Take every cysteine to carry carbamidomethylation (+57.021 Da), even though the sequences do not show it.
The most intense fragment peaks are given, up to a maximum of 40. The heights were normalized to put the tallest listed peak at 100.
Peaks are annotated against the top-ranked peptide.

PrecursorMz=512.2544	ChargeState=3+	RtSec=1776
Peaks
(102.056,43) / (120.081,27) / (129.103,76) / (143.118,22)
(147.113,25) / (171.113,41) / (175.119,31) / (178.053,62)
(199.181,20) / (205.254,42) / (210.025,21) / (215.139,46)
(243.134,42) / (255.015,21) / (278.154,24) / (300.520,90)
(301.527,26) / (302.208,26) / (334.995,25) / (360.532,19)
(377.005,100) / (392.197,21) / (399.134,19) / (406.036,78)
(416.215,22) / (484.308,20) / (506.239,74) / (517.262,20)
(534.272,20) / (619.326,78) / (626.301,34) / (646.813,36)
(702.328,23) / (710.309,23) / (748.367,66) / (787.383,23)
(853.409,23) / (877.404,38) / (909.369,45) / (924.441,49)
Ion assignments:
- 102.056: E immonium
- 129.103: y1-H2O
- 147.113: y1
- 215.139: a2
- 243.134: b2
- 278.154: y2
- 392.197: y3
- 416.215: internal KDTA
- 506.239: y4
- 619.326: y5
- 646.813: y11²⁺
- 702.328: y12-H2O²⁺
- 748.367: y6
- 787.383: b7
- 877.404: y7
Peptide candidates: {"IEKDTAEEINNMK": "almost certain, 99%"}
Molecular formula: C63H107N17O25S
Precursor error: +4.5 ppm
Explained intensity: 41%
Backbone bonds with an ion: 8 of 12
Protein match: BRCA1-associated protein (BRAP, Q7Z569)
Protein positions: 430-442
Taxon: Homo sapiens

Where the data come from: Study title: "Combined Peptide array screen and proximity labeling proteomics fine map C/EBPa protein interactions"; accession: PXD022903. Source species: Homo sapiens. Recorded for this sample: strain: NB4; material: cells; extract: neutravidin pulldown of biotinylated proteins; method: BioID, label-free DDA, Q Exactive HF-X. The proteins underwent trypsin digestion. Fragmented using HCD.